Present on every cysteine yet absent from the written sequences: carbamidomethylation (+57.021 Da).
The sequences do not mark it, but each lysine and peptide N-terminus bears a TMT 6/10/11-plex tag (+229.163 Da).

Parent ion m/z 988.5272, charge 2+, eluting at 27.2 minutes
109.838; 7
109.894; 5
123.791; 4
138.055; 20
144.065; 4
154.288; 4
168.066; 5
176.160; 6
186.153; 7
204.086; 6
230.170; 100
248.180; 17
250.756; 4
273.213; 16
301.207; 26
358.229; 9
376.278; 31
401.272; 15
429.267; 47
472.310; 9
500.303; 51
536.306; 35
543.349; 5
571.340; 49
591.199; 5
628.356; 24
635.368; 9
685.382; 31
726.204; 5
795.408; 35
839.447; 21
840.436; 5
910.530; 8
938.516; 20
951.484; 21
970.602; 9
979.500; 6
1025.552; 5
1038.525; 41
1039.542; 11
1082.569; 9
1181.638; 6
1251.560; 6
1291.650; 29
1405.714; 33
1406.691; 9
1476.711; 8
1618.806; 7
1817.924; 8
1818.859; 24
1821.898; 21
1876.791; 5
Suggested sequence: AGAAAGGPGVSGVCVCK, 0.99
Mods: only the fixed ones; Backbone bonds with an ion: 15 of 16; Species: Homo sapiens
Peak identities:
cleaved tag	230.17
b4	500.30
b5	571.34
b3	429.27
y7	1038.53
y4	795.41
y2	536.31
y12	1405.71
b7	685.38
y1	376.28
y10	1291.65
b1	301.21
b6	628.36
b9	839.45
y6	951.48
b10	938.52
a1	273.21
a3	401.27
a4	472.31
b12	1082.57
b2	358.23
y3	635.37
a10	910.53
y15	1618.81
b13	1181.64
b11	1025.55

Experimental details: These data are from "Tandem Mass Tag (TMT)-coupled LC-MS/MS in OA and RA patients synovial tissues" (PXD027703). Derived from Homo sapiens. Quantitative proteomics comparing synovial tissue from rheumatoid arthritis and osteoarthritis patients undergoing joint replacement. Patient samples were pooled into three groups per disease, TMT-labelled, combined into one multiplex and fractionated by high pH reversed phase; each run is one fraction of the mixed sample. Recorded for this sample: run type: fraction series; material: synovial tissue; mixed groups: rheumatoid arthritis pools and osteoarthritis pools; extract: high pH reversed-phase peptide fraction. Protein digestion was performed with trypsin. Instrument: Q Exactive (fragmentation by HCD).